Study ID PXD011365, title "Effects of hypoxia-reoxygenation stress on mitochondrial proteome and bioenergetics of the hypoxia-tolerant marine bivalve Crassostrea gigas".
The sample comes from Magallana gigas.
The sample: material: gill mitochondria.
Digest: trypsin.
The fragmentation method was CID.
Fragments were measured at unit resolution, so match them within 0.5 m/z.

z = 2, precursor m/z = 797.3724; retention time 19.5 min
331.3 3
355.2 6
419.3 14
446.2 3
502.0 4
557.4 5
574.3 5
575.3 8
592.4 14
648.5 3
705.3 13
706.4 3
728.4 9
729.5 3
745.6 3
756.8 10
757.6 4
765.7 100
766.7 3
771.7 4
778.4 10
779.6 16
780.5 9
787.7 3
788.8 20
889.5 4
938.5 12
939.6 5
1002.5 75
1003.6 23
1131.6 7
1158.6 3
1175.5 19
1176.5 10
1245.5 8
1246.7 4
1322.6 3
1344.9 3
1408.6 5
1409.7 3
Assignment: GKYNEPLSGNDM(ox)PR
Assignment confidence: 0.98
Matched intensity: 52%
Bond coverage: 8 of 13
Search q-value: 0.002
Neutral mass: 1592.730 Da
Stretches of unproven order: G1-K2, P6-S8, N10-D11, P13-R14
Assigned peaks:
331.3,b3-H2O
419.3,y3
446.2,b4-NH3
502.0,y9++
557.4,y10-H2O++
574.3,b5-H2O
575.3,b5-NH3
592.4,b5
648.5,y5
705.3,y6
706.4,y6 iso1
889.5,b8
1002.5,y9
1003.6,y9 iso1
1131.6,y10
1158.6,b11-NH3
1175.5,b11
1176.5,b11 iso1
1245.5,y11
1246.7,y11 iso1
1322.6,b12
1408.6,y12
1409.7,y12 iso1